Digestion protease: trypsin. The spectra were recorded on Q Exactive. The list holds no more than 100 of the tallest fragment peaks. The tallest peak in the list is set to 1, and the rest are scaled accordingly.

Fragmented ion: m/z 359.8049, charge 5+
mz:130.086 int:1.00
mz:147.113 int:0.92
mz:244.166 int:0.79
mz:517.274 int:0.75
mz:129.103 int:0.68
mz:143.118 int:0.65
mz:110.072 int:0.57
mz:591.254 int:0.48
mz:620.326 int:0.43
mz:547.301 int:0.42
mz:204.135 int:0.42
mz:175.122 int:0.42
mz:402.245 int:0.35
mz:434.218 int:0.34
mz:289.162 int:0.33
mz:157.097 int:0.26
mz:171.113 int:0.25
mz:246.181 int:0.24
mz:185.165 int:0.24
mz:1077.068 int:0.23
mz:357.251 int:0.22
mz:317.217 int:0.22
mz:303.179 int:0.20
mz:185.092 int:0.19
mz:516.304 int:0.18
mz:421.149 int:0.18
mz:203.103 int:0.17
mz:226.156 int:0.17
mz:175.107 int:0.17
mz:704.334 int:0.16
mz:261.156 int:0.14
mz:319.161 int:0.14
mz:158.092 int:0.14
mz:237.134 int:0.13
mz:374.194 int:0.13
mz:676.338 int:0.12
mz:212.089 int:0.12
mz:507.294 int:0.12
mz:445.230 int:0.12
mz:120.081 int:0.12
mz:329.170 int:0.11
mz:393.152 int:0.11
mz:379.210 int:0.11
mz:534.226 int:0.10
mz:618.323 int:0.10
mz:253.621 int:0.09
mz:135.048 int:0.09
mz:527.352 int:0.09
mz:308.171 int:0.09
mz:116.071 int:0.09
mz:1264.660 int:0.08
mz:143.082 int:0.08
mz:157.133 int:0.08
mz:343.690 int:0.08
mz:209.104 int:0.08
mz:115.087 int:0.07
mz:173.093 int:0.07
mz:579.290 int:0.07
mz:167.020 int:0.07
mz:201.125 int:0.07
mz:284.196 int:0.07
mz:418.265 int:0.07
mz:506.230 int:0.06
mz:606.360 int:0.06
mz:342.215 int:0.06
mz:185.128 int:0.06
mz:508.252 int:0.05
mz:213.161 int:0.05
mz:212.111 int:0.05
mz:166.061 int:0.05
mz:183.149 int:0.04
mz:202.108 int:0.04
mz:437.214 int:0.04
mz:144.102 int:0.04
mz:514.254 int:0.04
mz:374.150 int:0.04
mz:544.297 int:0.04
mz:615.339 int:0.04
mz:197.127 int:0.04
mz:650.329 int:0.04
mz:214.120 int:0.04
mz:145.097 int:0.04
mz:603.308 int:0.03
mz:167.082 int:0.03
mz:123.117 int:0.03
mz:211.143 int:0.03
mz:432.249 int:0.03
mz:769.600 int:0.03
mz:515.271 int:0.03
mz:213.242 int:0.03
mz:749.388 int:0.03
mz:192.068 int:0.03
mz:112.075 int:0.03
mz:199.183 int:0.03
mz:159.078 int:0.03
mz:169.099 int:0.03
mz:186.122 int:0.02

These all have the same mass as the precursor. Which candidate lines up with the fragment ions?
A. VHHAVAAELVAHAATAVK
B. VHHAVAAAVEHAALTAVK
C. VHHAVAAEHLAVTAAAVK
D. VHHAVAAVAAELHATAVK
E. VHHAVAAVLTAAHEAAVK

Candidate B: VHHAVAAAVEHAALTAVK. Tally of matched b and y ions: 12 for A, 14 for B, 11 for C, 12 for D and 11 for E.

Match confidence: firm
Marked peaks: 110.072: immonium H, 129.103: y1-H2O, 130.086: y1-NH3, 147.113: y1, 201.125: y4-NH3++, 214.120: internal-AAA, 237.134: b2, 246.181: y2, 308.171: b6++, 317.217: y3, 343.690: b7++, 374.194: b3, 379.210: b8++, 418.265: y4, 437.214: internal-AVEH, 445.230: b4, 516.304: a5, 517.274: b16+++, 544.297: b5, 615.339: b6, 1264.660: b13